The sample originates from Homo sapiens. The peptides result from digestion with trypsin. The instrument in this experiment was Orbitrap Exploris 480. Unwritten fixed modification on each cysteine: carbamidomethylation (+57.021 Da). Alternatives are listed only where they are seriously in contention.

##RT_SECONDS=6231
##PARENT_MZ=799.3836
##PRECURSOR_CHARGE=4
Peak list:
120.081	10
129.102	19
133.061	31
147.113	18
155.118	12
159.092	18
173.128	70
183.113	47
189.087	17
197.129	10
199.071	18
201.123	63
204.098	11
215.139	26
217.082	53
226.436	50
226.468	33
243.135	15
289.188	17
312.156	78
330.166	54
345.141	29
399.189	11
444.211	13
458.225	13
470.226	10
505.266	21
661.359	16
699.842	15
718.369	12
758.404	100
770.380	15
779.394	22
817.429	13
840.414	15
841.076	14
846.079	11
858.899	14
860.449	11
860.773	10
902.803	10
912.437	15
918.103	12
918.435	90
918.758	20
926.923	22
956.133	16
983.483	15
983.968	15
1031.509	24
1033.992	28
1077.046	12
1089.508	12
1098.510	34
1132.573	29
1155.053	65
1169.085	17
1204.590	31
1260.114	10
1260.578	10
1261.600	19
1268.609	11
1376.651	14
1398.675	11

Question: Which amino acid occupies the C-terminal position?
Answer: That is lysine (K).

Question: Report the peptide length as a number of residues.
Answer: A total of 29 residues.

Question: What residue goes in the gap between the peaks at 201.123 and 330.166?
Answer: Taking the difference yields 129.043, in agreement with glutamate (E), residue mass 129.043.

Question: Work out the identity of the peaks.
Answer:
- 147.113: y1 +K
- 289.188: y3 +AA
- 505.266: y5 +TD
- 661.359: y7 +GV
- 758.404: y8 +P
- 918.435: y9 +C
- 1031.509: y10 +L
- 1132.573: y11 +T
- 1261.600: y12 +E
- 1398.675: y13 +H
- 699.842: y13(2+)
- 926.923: y17(2+)
- 1033.992: y19(2+) +TL
- 1098.510: y20(2+) +E
- 1155.053: y21(2+) +L
- 770.380: y21(3+)
- 1204.590: y22(2+) +V
- 1268.609: y23(2+) +Q
- 846.079: y23(3+)
- 1376.651: y25(2+) +SE
- 918.103: y25(3+)
- 201.123: b2 +LS
- 330.166: b3 +E
- 129.102: y1-H2O
- 1089.508: y20-H2O(2+)
- 1260.114: y23-NH3(2+)
- 183.113: b2-H2O
- 312.156: b3-H2O
- 173.128: a2
- 189.087: SE-CO internal
- 197.129: TL-H2O internal
- 199.071: SE-H2O internal
- 215.139: TL internal
- 217.082: SE internal
- 243.135: EL internal
- 345.141: SEQ internal
- 444.211: SEQV internal
- 458.225: LSEQ internal
- 470.226: PGVTD internal

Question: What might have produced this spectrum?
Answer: LSELSEQVLETLHDAMHETLCPGVTDAAK, probable